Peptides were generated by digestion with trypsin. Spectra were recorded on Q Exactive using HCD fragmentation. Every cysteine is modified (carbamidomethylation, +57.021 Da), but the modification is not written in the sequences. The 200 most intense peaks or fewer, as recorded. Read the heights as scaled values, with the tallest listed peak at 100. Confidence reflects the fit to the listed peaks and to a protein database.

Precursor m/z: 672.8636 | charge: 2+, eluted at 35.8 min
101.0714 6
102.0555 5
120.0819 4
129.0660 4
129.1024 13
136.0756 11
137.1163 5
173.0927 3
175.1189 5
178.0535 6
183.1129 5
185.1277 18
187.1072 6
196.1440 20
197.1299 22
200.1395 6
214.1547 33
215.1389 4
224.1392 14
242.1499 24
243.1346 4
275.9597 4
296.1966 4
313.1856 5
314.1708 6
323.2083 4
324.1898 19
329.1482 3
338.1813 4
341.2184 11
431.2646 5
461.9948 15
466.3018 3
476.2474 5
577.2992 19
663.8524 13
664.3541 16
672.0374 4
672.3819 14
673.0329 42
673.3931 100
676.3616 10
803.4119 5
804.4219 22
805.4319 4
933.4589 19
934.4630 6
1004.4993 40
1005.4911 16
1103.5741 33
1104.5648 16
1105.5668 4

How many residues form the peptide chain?
The peptide is 11 residues long.

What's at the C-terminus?
Residue: arginine (R).

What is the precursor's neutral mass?
In daltons, 1343.713, from (m/z − 1.00728) × 2.

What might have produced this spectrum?
1. QLVAEQVTYQR(+10.01): 99%

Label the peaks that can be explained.
y1 185.1277, y2 313.1856, y3 476.2474, y4 577.2992, y5 676.3616, y6 804.4219, y7 933.4589, y8 1004.4993, y9 1103.5741, b2 242.1499, b3 341.2184, b2-H2O 224.1392, b3-H2O 323.2083, b3-NH3 324.1898, a1 101.0714, a2 214.1547, precursor-H2O++ 663.8524, precursor-NH3++ 664.3541, int. AEQ 329.1482, immonium E 102.0555, immonium Y 136.0756, y6 isotope 805.4319, y7 isotope 934.4630

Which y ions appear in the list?
y1, y2, y3, y4, y5, y6, y7, y8 and y9.

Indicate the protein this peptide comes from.
DNA replication licensing factor MCM2 (MCM2, P49736, Homo sapiens), residues 838 to 848.